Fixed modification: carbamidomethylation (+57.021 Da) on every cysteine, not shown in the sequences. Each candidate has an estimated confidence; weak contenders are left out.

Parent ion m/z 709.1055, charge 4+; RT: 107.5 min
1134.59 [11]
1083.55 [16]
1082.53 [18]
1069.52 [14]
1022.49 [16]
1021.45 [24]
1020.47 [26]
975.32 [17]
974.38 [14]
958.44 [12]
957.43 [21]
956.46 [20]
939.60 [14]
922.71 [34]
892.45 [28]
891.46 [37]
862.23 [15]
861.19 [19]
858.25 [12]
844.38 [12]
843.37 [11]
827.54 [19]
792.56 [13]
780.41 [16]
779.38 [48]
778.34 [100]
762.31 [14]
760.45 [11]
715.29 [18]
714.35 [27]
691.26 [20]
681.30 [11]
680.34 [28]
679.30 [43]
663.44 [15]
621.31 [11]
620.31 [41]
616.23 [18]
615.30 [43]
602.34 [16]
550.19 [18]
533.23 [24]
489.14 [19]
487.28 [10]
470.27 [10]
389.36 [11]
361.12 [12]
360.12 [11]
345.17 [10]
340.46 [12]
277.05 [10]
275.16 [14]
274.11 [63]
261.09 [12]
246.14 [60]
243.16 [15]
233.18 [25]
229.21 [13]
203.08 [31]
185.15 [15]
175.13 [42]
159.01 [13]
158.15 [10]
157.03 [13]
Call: FLTDQHNLIKDLFEEVLSASGDDAR (0.99)
Theoretical neutral mass: 2832.3930 Da; Precursor mass error: -0.0 ppm; Explained intensity: 44%; Bond coverage: 12 of 24; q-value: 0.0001; Order not fixed by the main ion series: F1-L2, T3-I9, K10-D11, L12-E15, G21-D22
Assigned peaks: 175.13: y1 | 246.14: y2 | 361.12: y3 | 533.23: y5 | 620.31: y6 | 691.26: y7 | 778.34: y8 | 891.46: y9 | 261.09: b2 | 1082.53: b9 | 663.44: b11++ | 922.71: b15++ | 615.30: b15+++ | 243.16: b2-H2O | 233.18: a2 | 714.35: a6 | 621.31: y6 isotope | 779.38: y8 isotope | 1083.55: b9 isotope

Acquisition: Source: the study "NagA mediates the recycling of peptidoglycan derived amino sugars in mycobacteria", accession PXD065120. Sample origin: Mycolicibacterium smegmatis. Sample details: material: whole cells; medium: Middlebrook 7H9; time: mid-exponential phase (OD600 0.8); genotype: nagA deletion mutant. Proteins were proteolysed with trypsin. The mass spectrometer used for acquisition was Orbitrap Fusion. Fragment tolerance: 0.5 m/z.